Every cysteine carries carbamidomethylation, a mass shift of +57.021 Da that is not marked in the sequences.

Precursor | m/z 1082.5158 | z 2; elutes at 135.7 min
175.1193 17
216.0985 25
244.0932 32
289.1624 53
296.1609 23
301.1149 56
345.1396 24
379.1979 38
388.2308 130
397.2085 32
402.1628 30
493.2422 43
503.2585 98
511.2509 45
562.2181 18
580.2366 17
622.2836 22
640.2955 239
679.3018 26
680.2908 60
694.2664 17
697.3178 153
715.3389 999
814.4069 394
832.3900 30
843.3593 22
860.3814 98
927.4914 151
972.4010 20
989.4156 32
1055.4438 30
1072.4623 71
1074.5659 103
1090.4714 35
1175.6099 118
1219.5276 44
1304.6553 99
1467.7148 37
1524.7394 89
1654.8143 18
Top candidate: (-17.03)-QLATNEGYETFIVPDDVGGR
Certainty: near certain
Calculated mass: 2163.0120 Da
Precursor mass error: +2.3 ppm
Species: Staphylococcus aureus
Measured neutral mass: 2163.017 Da
Residues whose order the peaks leave open: Q1-A3, P14-D15
Peak assignments:
175.1193 y1
216.0985 internal TN
244.0932 internal NE
289.1624 y3
296.1609 b3
301.1149 internal NEG
345.1396 internal TNE
379.1979 b4-H2O
388.2308 y4
397.2085 b4
402.1628 internal TNEG
493.2422 b5-H2O
503.2585 y5
511.2509 b5
622.2836 b6-H2O
640.2955 b6
679.3018 b7-H2O
680.2908 b7-NH3
697.3178 b7
715.3389 y7
814.4069 y8
832.3900 a8
843.3593 b8-NH3
860.3814 b8
927.4914 y9
972.4010 b9-NH3
989.4156 b9
1072.4623 b10-H2O
1074.5659 y10
1090.4714 b10
1175.6099 y11
1219.5276 b11-H2O
1304.6553 y12
1467.7148 y13
1524.7394 y14

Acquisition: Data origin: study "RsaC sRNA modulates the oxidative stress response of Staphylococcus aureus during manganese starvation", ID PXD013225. Source species: Staphylococcus aureus. The study examines how the atypical small RNA RsaC of Staphylococcus aureus controls the oxidative stress response, manganese import and nutritional immunity. Label-free proteomics compared cytoplasmic proteins of tested strains grown for 6 h in BHI or in manganese-depleted (chelex-treated) BHI with or without added MnCl2. The sample: material: cytoplasmic proteins; method: label-free nanoLC-MS/MS. Digestion protease: trypsin.